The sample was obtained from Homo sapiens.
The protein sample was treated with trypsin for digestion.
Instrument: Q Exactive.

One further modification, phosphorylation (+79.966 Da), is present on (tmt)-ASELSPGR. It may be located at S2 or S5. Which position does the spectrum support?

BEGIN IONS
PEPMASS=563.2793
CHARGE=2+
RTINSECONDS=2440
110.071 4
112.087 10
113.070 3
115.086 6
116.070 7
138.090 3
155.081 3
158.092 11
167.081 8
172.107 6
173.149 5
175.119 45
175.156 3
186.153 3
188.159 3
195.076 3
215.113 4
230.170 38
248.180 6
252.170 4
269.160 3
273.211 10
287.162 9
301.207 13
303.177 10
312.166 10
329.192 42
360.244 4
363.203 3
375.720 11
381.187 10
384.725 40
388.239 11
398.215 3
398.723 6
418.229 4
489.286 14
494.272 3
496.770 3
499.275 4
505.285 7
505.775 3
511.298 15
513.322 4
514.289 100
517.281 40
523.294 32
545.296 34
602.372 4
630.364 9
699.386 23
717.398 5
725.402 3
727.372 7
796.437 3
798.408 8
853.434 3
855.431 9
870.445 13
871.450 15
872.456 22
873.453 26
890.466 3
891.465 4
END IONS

So it is S5: (tmt)-ASELS(ph)PGR. Ion evidence (b2 at 388.239, b3 at 517.281 and b4 at 630.364) fits S5, not S2.

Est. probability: 0.99
Fragment ions: 175.12 y1, 329.19 y3, 301.21 b1, 388.24 b2, 517.28 b3, 630.36 b4, 158.09 y1-NH3, 215.11 y2-NH3, 312.17 y3-NH3, 398.22 y4-H3PO4, 511.30 y5-H3PO4, 727.37 y7-H3PO4, 499.28 b3-H2O, 699.39 b5-H3PO4, 796.44 b6-H3PO4, 273.21 a1, 360.24 a2, 489.29 a3, 602.37 a4, 514.29 p-H3PO4²⁺, 155.08 PG internal, 112.09 imm R-NH3, 230.17 intact tag